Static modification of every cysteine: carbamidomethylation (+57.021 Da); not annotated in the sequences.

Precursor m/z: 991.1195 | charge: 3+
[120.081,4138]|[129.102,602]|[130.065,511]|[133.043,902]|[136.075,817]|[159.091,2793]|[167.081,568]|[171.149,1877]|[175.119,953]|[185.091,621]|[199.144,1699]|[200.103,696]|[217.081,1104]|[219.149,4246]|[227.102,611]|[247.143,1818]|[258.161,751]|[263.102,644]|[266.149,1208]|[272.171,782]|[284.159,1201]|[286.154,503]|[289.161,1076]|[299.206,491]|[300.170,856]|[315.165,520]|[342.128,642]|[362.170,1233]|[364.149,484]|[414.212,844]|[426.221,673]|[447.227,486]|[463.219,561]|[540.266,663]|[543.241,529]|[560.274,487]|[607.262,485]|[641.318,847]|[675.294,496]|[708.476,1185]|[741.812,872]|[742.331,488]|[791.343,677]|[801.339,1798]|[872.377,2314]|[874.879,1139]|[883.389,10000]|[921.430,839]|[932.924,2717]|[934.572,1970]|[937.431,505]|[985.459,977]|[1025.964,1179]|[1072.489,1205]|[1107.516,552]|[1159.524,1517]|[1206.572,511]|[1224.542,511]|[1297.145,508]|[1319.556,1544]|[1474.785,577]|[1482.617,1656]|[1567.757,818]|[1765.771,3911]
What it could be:
1) VFDTGSSNLWVPSVYCSSLACTNHNR (99%)
Modifications: only the fixed ones
Calculated monoisotopic mass: 2970.3389 Da
Mass error: -0.7 ppm
Share of listed intensity explained: 78%
Backbone bonds with an ion: 18 of 25
Precursor neutral mass: 2970.337 Da
Annotated peaks:
175.119  y1
289.161  y2
426.221  y3
540.266  y4
801.339  y6
872.377  y7
985.459  y8
1072.489  y9
1159.524  y10
1319.556  y11
1482.617  y12
741.812  y12^2+
791.343  y13^2+
1765.771  y15
883.389  y15^2+
932.924  y16^2+
1025.964  y17^2+
247.143  b2
362.170  b3
463.219  b4
921.430  b9
1107.516  b10
1206.572  b11
874.879  y15-NH3^2+
219.149  a2
167.081  int PS-H2O
185.091  int PS
217.081  int DT
258.161  int WV-CO
263.102  int FD
266.149  int VPS-H2O
284.159  int VPS
286.154  int WV
300.170  int LW
315.165  int SNL
364.149  int FDT
414.212  int NLW
120.081  Imm-F
133.043  Imm-C(cam)
136.075  Imm-Y
159.091  Imm-W

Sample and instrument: Derived from Homo sapiens. Sample details: material: urine; clinical group: healthy; extract: protein fraction (ultrafiltration retentate, digested); fraction: fraction 6; method: LC-MS/MS, Q Exactive. MS/MS fragmentation: HCD.